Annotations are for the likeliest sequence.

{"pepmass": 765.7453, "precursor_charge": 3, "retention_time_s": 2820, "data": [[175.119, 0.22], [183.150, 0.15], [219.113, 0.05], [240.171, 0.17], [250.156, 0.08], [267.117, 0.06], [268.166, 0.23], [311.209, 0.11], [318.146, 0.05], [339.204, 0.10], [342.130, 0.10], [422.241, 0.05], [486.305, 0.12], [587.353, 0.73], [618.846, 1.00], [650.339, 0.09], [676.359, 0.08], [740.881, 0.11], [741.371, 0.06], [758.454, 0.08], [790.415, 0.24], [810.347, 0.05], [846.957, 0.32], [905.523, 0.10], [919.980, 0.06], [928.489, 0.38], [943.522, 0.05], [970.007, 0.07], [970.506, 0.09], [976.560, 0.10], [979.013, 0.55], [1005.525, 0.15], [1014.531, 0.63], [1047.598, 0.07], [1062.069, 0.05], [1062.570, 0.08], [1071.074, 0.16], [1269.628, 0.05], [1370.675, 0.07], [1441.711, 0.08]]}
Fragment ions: 175.119 [y1]; 587.353 [y5]; 943.522 [y8]; 618.846 [y10++]; 676.359 [y11++]; 790.415 [y13++]; 846.957 [y14++]; 928.489 [y15++]; 979.013 [y16++]; 1014.531 [y17++]; 1071.074 [y18++]; 268.166 [b3]; 339.204 [b4]; 740.881 [b13++]; 919.980 [y15-NH3++]; 970.007 [y16-H2O++]; 970.506 [y16-NH3++]; 1005.525 [y17-H2O++]; 1062.069 [y18-H2O++]; 1062.570 [y18-NH3++]; 250.156 [b3-H2O]; 422.241 [b5-H2O]; 240.171 [a3]; 311.209 [a4]
Candidate peptides:
#1 GPIATYLVEDHRQLDGLLER [99%]
Mods: none | Formula: C101H163N29O32 | Calculated mass: 2294.2019 Da | Explained intensity: 82% | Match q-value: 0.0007 | Protein: Hemerythrin-like domain-containing protein (NITINOP_0167, A0A0S4KLA6) | Residues: 10-29 | Organism: Candidatus Nitrospira | Order taken from the database: G1-P2, V8-E9, H11-R12, L14-D15, G16-E19

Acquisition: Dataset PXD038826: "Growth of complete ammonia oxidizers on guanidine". The sample under study is from Candidatus Nitrospira inopinata. The protein sample was treated with trypsin for digestion. Acquisition: HCD on Q Exactive HF.